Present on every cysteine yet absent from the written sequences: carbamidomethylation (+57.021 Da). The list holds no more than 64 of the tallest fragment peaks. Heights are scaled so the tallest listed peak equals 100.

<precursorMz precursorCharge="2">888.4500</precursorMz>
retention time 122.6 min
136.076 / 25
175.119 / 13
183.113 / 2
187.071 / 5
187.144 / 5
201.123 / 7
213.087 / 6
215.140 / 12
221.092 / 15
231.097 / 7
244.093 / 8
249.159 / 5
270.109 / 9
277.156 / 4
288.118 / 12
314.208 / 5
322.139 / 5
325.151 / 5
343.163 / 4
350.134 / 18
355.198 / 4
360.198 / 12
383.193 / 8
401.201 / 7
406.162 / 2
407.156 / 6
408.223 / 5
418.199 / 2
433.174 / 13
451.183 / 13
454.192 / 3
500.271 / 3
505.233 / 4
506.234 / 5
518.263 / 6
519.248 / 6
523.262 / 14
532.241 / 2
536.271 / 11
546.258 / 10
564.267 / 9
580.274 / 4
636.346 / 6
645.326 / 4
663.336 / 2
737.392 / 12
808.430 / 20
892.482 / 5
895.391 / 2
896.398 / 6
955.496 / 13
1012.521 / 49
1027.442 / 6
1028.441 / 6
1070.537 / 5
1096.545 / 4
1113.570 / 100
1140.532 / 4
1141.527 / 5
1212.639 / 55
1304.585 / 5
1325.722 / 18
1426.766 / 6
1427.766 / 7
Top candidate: YGETLVTGFATIYGQR (near certain)
PTMs: none
Calculated monoisotopic mass: 1774.8890 Da
Mass error: -2.0 ppm
Explained intensity: 82%
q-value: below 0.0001
Protein: Probable methylcrotonoyl-CoA carboxylase beta chain, mitochondrial (mccc-2, P34385)
Residues: 396-411
Neutral mass: 1774.885 Da
Fragment annotation: {"175.119": "y1", "360.198": "y3", "523.262": "y4", "636.346": "y5", "737.392": "y6", "808.430": "y7", "955.496": "y8", "1012.521": "y9", "1113.570": "y10", "1212.639": "y11", "1325.722": "y12", "1426.766": "y13", "221.092": "b2", "350.134": "b3", "451.183": "b4", "564.267": "b5", "663.336": "b6", "506.234": "y4-17", "1096.545": "y10-17", "433.174": "b4-18", "546.258": "b5-18", "645.326": "b6-18", "322.139": "a3", "536.271": "a5", "183.113": "int. VT-18", "187.071": "int. GE", "187.144": "int. TL-28", "201.123": "int. VT", "213.087": "int. ET-18", "215.140": "int. TL", "231.097": "int. ET", "249.159": "int. IY-28", "270.109": "int. GET-18", "277.156": "int. IY", "288.118": "int. GET", "314.208": "int. TLV", "401.201": "int. GETL", "136.076": "immonium Y", "1427.766": "y13 isotope"}
Looks chimeric with: EVNEYLMWEGDFGGK/2 at m/z 887.39, with b3 343.163, y4 408.223, y6 580.274, y8 895.391

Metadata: The sample originates from Caenorhabditis elegans. Sample details: material: whole animals, neuronal proteins labelled by TurboID; genotype: pan-neuronal pkc-1(A160E) gain of function; pan-neuronal TurboID; time: young adult; extract: streptavidin-enriched proteins, total peptides. The sample was digested using trypsin. The fragmentation method was HCD, and the measurements were made on Q Exactive HF.